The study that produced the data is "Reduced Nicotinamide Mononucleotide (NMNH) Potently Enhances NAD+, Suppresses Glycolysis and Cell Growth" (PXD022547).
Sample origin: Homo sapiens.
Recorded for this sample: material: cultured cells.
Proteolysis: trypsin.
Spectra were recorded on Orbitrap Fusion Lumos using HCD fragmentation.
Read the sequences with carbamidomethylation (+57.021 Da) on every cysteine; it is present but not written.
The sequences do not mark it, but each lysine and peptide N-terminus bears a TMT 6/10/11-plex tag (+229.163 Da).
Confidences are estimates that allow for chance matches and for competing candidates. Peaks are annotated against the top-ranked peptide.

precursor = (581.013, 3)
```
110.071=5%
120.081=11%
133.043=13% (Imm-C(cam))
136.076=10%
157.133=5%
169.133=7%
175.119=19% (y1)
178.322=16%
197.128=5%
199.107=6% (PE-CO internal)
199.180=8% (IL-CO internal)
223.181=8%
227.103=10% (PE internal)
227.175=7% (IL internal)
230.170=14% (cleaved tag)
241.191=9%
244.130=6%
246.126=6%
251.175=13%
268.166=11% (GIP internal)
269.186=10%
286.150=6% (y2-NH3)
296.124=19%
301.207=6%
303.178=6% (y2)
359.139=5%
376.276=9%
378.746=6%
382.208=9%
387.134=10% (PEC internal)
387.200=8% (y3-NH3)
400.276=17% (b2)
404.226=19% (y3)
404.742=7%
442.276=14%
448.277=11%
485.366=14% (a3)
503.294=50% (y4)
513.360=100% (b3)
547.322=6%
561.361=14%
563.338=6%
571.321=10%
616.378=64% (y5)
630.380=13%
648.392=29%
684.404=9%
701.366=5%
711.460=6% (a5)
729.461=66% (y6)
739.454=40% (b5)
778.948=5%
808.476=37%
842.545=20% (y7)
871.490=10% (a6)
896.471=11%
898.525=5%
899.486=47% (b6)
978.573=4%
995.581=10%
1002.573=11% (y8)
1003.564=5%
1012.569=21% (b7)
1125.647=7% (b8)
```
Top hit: LGIPECILLVTQR
Confidence in the match: 99%
Mods: only the fixed ones; Monoisotopic mass: 1740.0171 Da; Share of listed intensity explained: 62%; Backbone bonds with an ion: 10 of 12; Protein match: A-kinase anchor protein 13 (AKAP13, Q12802); Organism: Homo sapiens; Measured neutral mass: 1740.017 Da; Residues whose order the peaks leave open: L1-G2, P4-E5
Probably mixed in: AFLSPPTLLEGPLR/3 at m/z 580.68, with y4 442.28, b2 448.28, b3 561.36, y5 571.32, b4 648.39, y6 684.40, y9 995.58